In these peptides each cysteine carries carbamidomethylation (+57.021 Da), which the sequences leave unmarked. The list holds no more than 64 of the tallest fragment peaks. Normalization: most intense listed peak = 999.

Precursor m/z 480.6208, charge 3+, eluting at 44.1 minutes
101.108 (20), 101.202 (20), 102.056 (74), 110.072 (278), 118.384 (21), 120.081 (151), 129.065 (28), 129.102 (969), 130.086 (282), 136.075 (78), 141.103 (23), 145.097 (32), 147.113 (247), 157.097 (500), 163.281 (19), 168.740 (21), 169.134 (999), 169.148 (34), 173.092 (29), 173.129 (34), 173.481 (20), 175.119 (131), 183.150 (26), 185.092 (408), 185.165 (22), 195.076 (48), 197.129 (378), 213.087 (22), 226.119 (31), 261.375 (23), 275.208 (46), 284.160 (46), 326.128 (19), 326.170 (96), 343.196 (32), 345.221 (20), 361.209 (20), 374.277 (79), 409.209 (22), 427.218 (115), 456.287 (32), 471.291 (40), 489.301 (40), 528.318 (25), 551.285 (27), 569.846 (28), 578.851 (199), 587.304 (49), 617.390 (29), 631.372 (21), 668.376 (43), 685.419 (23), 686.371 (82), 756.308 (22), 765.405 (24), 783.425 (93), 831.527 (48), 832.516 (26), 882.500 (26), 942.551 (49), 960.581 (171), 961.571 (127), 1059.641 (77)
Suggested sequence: SPVPVETLKDVKK (0.99)
PTMs: none
Molecular formula: C65H114N16O20
Monoisotopic mass: 1438.8395 Da
Matched intensity: 52%
Protein match: Leucine-rich repeat flightless-interacting protein 1 (LRRFIP1, Q32MZ4)
Assigned peaks:
101.11,K immonium
102.06,E immonium
129.10,y1-H2O
130.09,y1-NH3
147.11,y1
157.10,a2
185.09,b2
275.21,y2
284.16,b3
326.17,internal-PVE
343.20,internal-KDV
374.28,y3
427.22,internal-PVET
471.29,y4-H2O
489.30,y4
569.85,y10-H2O++
578.85,y10++
831.53,y7
960.58,y8
1059.64,y9

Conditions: The sample material stems from Homo sapiens. The sample: material: peripheral blood mononuclear cells; treatment: untreated control; extract: cytoplasmic proteins; method: LC-MS/MS, Q Exactive. Proteolysis: trypsin. The spectra were recorded with HCD fragmentation.